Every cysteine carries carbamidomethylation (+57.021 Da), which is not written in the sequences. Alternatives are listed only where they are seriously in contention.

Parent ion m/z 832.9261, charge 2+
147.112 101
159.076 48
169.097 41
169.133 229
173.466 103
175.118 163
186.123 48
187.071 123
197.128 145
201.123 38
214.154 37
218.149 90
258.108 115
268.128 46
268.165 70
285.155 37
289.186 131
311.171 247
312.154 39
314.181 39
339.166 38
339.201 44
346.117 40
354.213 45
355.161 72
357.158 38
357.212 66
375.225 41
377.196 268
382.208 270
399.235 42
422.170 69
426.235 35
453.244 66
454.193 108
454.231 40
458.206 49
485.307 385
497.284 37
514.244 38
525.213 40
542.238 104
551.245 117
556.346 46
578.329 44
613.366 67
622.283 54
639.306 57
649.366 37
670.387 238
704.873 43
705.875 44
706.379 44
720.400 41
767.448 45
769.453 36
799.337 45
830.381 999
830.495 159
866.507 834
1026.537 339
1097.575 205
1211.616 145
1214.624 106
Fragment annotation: y1 +K 147.112; y2 +A 218.149; y3 +A 289.186; y5 +PV 485.307; y6 +A 556.346; y7 +G 613.366; y8 +G 670.387; y9 +V 769.453; y10 +P 866.507; y11 +C 1026.537; y12 +A 1097.575; y13 +N 1211.616; b2 +GE 187.071; b3 +A 258.108; b4 +P 355.161; b5 +V 454.231; b7 +NA 639.306; b8 +C 799.337; y2-NH3 201.123; b6-NH3 551.245; b7-NH3 622.283; a2 159.076; a5 426.235; int AP 169.097; int PV-CO 169.133; int PV 197.128; int APV 268.165; int VNA 285.155; int PVN 311.171; int APVA 339.201; int NAC 346.117; int CPV 357.158; int APVN 382.208; int PVNAC 542.238
ID: GEAPVNACPVGGAPVAAK
ID confidence: secure
Not ruled out: -
Calculated mass: 1663.8352 Da
Matched intensity: 61%
Observed mass: 1663.838 Da

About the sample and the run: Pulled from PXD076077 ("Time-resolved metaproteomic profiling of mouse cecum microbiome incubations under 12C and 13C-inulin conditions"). Cleaved with trypsin. Data were collected with HCD fragmentation on Orbitrap Fusion.